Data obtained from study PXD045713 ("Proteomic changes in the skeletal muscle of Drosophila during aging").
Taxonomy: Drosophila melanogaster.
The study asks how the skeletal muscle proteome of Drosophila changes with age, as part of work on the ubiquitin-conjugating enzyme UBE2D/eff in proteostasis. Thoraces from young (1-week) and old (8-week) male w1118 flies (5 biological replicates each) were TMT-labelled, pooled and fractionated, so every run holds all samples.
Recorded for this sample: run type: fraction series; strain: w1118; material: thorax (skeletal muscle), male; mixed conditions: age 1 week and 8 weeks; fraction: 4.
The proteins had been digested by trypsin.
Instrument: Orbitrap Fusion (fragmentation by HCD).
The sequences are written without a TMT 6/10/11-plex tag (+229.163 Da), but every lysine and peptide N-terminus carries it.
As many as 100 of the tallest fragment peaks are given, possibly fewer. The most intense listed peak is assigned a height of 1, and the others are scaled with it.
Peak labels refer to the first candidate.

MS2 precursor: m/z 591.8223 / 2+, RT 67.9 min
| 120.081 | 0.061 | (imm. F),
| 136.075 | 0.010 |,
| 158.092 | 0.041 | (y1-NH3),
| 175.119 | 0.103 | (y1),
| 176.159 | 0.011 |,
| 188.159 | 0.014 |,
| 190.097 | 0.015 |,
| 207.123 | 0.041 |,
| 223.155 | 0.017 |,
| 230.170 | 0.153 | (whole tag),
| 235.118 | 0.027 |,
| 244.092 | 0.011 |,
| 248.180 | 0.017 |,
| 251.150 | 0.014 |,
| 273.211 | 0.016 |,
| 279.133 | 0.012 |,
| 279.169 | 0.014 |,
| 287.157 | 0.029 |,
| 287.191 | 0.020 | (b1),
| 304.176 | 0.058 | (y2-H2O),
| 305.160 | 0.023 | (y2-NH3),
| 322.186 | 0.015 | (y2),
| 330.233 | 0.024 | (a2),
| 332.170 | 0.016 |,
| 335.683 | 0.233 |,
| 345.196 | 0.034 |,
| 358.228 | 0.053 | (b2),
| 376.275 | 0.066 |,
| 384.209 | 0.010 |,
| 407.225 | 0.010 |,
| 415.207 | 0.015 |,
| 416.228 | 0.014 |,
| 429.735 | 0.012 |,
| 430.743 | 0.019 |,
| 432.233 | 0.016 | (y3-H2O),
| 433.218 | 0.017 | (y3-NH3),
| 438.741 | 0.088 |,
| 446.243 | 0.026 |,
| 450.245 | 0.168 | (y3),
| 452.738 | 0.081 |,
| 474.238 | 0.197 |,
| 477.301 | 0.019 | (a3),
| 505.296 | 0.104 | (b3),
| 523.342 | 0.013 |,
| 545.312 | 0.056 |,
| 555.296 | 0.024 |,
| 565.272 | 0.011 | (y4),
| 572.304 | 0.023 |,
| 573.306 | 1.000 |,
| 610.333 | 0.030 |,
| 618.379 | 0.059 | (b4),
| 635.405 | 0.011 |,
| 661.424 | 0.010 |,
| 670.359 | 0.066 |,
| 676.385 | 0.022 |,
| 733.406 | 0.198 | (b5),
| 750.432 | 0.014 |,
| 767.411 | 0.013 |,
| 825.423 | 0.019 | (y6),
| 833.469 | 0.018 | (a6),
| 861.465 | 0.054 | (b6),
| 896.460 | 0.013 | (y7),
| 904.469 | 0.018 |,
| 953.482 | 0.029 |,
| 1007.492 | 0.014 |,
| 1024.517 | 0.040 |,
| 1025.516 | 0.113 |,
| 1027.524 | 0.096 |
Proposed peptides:
#1 GAFLDQFR | 90%
Modified residues: only the fixed ones; Elemental formula: C52[13C]4H84N13[15N]O14; Theoretical neutral mass: 1181.6396 Da; Error: -8.1 ppm; Share of listed intensity explained: 32%; Backbone bonds with an ion: 7 of 7; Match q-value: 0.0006; Organism: Drosophila melanogaster; Observed mass: 1181.630 Da; Stretches of unproven order: none